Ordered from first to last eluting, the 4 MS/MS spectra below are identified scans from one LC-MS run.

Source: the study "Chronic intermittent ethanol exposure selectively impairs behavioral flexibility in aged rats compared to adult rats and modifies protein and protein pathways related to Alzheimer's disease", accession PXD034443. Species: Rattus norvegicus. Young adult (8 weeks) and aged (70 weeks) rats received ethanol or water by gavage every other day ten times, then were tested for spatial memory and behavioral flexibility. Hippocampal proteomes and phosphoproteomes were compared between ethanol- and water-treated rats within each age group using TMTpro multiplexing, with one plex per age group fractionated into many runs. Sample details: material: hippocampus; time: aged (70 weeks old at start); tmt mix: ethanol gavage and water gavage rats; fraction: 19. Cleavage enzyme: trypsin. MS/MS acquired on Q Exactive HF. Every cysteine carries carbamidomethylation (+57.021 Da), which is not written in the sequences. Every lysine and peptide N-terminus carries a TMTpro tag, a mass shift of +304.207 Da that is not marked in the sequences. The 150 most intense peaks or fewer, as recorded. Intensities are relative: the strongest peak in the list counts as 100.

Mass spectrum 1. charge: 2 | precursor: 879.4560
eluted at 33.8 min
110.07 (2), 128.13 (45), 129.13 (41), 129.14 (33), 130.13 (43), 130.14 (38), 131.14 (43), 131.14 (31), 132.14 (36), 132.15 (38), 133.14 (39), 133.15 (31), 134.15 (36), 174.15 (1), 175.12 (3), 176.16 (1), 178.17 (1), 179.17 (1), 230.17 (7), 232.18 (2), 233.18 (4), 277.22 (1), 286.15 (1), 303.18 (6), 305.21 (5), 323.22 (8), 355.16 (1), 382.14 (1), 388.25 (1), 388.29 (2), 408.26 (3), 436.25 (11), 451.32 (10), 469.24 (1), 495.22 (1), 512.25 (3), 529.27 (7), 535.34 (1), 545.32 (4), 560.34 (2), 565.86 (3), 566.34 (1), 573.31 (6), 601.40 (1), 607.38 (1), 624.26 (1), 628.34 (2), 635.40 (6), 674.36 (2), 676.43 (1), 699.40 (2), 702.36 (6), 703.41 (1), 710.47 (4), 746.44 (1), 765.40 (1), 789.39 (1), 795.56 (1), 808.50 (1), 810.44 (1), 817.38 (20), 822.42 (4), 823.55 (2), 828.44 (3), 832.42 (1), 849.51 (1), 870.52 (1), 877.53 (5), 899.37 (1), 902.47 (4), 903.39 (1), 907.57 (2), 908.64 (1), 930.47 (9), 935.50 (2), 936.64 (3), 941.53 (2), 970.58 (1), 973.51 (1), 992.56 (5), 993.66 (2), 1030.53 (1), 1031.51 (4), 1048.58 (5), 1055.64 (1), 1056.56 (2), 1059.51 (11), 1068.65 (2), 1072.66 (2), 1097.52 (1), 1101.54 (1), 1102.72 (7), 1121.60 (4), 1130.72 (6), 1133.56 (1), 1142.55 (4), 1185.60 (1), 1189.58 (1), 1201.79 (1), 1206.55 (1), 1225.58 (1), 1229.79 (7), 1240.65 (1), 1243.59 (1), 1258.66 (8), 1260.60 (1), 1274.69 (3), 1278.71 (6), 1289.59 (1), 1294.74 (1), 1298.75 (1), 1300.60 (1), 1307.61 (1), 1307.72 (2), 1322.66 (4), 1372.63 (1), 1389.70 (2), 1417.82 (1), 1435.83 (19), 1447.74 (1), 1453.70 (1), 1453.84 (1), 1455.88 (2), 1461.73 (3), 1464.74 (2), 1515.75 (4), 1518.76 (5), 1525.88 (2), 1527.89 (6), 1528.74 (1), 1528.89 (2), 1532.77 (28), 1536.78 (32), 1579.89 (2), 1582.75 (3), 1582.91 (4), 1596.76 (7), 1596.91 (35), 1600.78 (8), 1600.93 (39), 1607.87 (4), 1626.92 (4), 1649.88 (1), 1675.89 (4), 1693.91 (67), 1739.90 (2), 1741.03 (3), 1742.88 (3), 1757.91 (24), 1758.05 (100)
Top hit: MHEDIEM(ox)TK, probability 0.90
Backbone bonds with an ion: 8 of 8
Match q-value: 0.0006
Observed mass: 1756.897 Da
Annotated peaks: tag reporter at 128.13 | tag reporter at 131.14 | tag reporter at 130.13 | tag reporter at 129.13 | tag reporter at 133.14 | tag reporter at 132.15 | tag reporter at 130.14 | tag reporter at 132.14 | tag reporter at 134.15 | tag reporter at 129.14 | tag reporter at 131.14 | tag reporter at 133.15 | prec at 1757.91 | b4 at 817.38 | b6 at 1059.51 | b1 at 436.25 | y1 at 451.32 | b5 at 930.47 | y8-CH4SO at 1258.66 | b2 at 573.31 | b3 at 702.36 | y3-CH4SO at 635.40 | y5-CH4SO at 877.53 | cleaved tag at 305.21 | y6-CH4SO at 992.56 | y7-CH4SO at 1121.60 | a5 at 902.47 | b7-CH4SO at 1142.55 | a6 at 1031.51 | a2 at 545.32 | y8 at 1322.66 | a1 at 408.26 | y4 at 828.44 | y3 at 699.40 | y5 at 941.53 | y6 at 1056.56 | a3 at 674.36 | H immonium at 110.07 | y2-NH3 at 535.34 | y7 at 1185.60 | b8-CH4SO at 1243.59 | b7 at 1206.55 | a4 at 789.39 | y4-H2O at 810.44 | b8-H2O at 1289.59

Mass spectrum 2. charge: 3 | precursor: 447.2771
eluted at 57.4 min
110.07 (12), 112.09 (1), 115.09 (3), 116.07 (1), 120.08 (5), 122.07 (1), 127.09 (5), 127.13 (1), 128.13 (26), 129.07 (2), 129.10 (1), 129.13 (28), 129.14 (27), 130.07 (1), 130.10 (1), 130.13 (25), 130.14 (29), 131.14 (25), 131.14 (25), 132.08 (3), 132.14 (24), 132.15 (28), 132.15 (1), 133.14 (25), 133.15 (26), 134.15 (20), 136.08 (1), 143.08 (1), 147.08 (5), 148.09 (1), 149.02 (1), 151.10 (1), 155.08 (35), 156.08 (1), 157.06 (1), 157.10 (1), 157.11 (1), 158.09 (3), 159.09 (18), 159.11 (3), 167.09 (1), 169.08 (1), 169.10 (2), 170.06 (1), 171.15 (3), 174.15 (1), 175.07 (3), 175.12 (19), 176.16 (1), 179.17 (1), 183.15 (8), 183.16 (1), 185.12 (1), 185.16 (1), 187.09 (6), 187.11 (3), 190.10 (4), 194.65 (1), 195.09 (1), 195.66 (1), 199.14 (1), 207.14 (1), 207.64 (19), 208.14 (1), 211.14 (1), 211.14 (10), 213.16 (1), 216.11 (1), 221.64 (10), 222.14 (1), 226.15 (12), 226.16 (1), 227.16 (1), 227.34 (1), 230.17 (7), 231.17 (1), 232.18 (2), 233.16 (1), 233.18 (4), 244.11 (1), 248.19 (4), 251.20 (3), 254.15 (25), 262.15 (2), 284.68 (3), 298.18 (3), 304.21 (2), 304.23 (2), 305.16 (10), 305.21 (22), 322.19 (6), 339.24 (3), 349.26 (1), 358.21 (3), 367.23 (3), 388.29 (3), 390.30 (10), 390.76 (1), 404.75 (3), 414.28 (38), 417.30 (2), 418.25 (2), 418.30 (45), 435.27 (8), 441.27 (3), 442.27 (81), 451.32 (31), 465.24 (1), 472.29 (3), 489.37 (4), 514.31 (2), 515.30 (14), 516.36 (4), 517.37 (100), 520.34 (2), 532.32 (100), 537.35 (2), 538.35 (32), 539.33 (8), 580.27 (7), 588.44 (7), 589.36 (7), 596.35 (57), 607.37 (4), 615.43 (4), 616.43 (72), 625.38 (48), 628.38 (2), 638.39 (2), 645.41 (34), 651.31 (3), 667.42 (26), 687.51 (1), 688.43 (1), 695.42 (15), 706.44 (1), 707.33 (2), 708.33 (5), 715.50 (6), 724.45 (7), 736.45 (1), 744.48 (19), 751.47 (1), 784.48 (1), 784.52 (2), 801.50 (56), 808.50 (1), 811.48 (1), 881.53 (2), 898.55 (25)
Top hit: HPGVLPLFR, probability 0.99
Backbone bonds with an ion: 8 of 8
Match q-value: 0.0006
Observed mass: 1338.809 Da
Annotated peaks: y4 at 532.32 | b1 at 442.27 | b3 at 596.35 | y7 at 801.50 | a1 at 414.28 | internal PG at 155.08 | y5 at 645.41 | tag reporter at 130.14 | tag reporter at 132.15 | tag reporter at 129.13 | tag reporter at 129.14 | a4 at 667.42 | tag reporter at 133.15 | tag reporter at 128.13 | tag reporter at 131.14 | tag reporter at 133.14 | y8 at 898.55 | tag reporter at 131.14 | internal PGV at 254.15 | tag reporter at 130.13 | tag reporter at 132.14 | cleaved tag at 305.21 | tag reporter at 134.15 | y6 at 744.48 | y1 at 175.12 | b4 at 695.42 | y4-NH3 at 515.30 | H immonium at 110.07 | internal LP at 211.14 | b1++ at 221.64 | y2-NH3 at 305.16 | y3 at 435.27 | internal LP-CO at 183.15 | b2 at 539.33 | y2 at 322.19 | internal PG-CO at 127.09 | F immonium at 120.08 | y1-NH3 at 158.09 | prec-H2O+++ at 441.27 | internal PLF at 358.21 | internal PGVL at 367.23 | b5++ at 404.75 | y5-NH3 at 628.38 | y3-NH3 at 418.25 | y4-H2O at 514.31 | y8-NH3 at 881.53 | y1-H2O at 157.11 | b5 at 808.50 | R-NH3 immonium at 112.09 | internal VL-CO at 185.16 | tag reporter at 132.15 | internal PG 13C at 156.08 | tag reporter at 127.13 | internal VL at 213.16 | y7-NH3 at 784.48 | b1++ 13C at 222.14 | internal GV at 157.10 | internal GV-CO at 129.10

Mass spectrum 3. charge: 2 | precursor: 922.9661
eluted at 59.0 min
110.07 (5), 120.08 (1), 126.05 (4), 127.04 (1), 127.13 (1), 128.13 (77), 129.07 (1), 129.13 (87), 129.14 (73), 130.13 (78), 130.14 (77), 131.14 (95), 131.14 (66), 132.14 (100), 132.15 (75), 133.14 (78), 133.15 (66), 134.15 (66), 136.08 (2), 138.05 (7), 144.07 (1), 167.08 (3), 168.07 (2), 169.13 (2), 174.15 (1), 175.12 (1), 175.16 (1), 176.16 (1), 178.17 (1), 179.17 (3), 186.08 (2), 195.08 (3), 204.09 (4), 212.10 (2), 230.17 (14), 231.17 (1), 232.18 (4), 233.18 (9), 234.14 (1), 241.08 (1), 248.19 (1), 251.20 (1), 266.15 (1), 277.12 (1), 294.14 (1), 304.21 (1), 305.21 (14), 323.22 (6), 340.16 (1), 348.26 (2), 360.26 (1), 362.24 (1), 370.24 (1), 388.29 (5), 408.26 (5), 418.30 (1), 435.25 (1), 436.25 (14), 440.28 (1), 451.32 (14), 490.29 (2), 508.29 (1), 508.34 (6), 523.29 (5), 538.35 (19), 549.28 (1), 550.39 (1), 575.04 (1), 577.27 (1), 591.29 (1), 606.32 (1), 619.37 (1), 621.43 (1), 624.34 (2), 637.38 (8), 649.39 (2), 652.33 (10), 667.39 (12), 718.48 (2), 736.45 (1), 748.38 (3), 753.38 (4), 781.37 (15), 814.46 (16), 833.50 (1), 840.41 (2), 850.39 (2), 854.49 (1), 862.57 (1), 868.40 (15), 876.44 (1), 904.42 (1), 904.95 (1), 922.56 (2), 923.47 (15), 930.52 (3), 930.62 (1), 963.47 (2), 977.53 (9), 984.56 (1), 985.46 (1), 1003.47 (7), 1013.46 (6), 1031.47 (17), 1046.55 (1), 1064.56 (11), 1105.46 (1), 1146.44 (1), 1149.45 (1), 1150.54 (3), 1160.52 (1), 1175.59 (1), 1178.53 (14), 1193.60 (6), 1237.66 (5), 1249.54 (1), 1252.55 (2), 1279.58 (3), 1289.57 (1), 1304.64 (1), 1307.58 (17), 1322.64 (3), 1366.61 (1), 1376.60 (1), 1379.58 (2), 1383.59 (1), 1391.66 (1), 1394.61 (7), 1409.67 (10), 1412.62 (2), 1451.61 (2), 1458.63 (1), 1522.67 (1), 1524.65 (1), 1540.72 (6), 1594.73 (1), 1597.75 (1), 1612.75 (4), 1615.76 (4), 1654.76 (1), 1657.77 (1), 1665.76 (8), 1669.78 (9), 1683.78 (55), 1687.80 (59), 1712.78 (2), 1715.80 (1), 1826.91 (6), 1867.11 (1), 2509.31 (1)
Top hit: MSEESYFESK, probability 0.99
Backbone bonds with an ion: 9 of 9
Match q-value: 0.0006
Observed mass: 1843.918 Da
Annotated peaks: tag reporter at 132.14 | tag reporter at 131.14 | tag reporter at 129.13 | tag reporter at 133.14 | tag reporter at 130.13 | tag reporter at 130.14 | tag reporter at 128.13 | tag reporter at 132.15 | tag reporter at 129.14 | tag reporter at 131.14 | tag reporter at 133.15 | tag reporter at 134.15 | y2 at 538.35 | b8 at 1307.58 | b6 at 1031.47 | y4 at 814.46 | b4 at 781.37 | b5 at 868.40 | b7 at 1178.53 | y1 at 451.32 | b1 at 436.25 | cleaved tag at 305.21 | y3 at 667.39 | y6 at 1064.56 | y9 at 1409.67 | b3 at 652.33 | y5 at 977.53 | a6 at 1003.47 | b9 at 1394.61 | b6-H2O at 1013.46 | y7 at 1193.60 | a1 at 408.26 | b2 at 523.29 | a4 at 753.38 | a7 at 1150.54 | y8 at 1322.64 | a8 at 1279.58 | a3 at 624.34 | b5-H2O at 850.39 | Y immonium at 136.08 | a5 at 840.41 | y3-H2O at 649.39 | F immonium at 120.08 | b9-H2O at 1376.60 | y7-H2O at 1175.59 | y6-H2O at 1046.55 | y9-H2O at 1391.66 | tag reporter at 127.13 | a9 at 1366.61 | b8-H2O at 1289.57 | b7-H2O at 1160.52 | y8-H2O at 1304.64

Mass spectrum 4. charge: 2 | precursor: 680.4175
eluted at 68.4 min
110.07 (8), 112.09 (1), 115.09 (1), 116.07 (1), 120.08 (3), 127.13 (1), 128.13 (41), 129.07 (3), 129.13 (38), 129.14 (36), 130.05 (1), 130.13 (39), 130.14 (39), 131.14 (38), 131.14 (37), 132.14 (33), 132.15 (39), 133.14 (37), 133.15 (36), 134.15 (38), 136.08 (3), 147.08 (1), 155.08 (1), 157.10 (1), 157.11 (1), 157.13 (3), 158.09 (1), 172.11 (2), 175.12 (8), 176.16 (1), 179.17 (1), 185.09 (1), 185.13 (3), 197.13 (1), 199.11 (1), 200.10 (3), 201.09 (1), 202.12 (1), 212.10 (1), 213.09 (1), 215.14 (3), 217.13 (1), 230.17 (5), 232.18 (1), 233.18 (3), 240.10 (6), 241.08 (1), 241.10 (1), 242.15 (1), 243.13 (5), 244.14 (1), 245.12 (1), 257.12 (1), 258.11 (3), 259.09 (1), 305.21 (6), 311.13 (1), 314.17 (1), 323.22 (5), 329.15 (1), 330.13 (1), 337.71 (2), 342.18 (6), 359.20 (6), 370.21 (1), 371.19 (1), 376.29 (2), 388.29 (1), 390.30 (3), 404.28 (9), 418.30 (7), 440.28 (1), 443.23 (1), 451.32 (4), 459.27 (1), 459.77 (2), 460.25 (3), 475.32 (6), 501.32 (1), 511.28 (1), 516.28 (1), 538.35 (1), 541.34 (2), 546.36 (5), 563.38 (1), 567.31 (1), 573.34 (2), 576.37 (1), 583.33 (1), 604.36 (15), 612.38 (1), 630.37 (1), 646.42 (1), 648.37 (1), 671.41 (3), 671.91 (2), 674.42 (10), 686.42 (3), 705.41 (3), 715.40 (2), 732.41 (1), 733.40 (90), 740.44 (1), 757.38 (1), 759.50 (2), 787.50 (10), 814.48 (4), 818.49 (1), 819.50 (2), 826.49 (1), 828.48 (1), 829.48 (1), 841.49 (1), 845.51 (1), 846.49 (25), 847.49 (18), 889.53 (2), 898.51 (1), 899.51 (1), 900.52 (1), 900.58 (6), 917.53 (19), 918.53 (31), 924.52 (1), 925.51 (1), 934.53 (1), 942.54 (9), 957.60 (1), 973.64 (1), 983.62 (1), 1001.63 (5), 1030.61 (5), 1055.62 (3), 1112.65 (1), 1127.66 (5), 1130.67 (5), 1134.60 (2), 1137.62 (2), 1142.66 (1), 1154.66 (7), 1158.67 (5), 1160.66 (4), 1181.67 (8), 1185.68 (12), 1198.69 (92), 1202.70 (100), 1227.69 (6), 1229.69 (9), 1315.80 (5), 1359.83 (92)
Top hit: LQQLLTPSR, probability 0.90
Backbone bonds with an ion: 7 of 8
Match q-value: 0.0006
Observed mass: 1358.820 Da
Annotated peaks: prec at 1359.83 | tag reporter at 128.13 | tag reporter at 132.15 | tag reporter at 130.13 | tag reporter at 130.14 | tag reporter at 131.14 | tag reporter at 134.15 | tag reporter at 129.13 | tag reporter at 133.14 | tag reporter at 131.14 | tag reporter at 129.14 | tag reporter at 133.15 | tag reporter at 132.14 | b4 at 787.50 | b3 at 674.42 | y8 at 942.54 | y1 at 175.12 | b1 at 418.30 | y3-NH3 at 342.18 | cleaved tag at 305.21 | b5 at 900.58 | y3 at 359.20 | b2 at 546.36 | b6 at 1001.63 | y7 at 814.48 | y6 at 686.42 | a1 at 390.30 | prec-H2O++ at 671.41 | y4 at 460.25 | y5 at 573.34 | a4 at 759.50 | y1-NH3 at 158.09 | R-NH3 immonium at 112.09 | y4-NH3 at 443.23 | a3 at 646.42 | y2-NH3 at 245.12 | y8-NH3 at 925.51 | b6-H2O at 983.62 | y8-H2O at 924.52 | y1-H2O at 157.11 | tag reporter at 127.13 | a6 at 973.64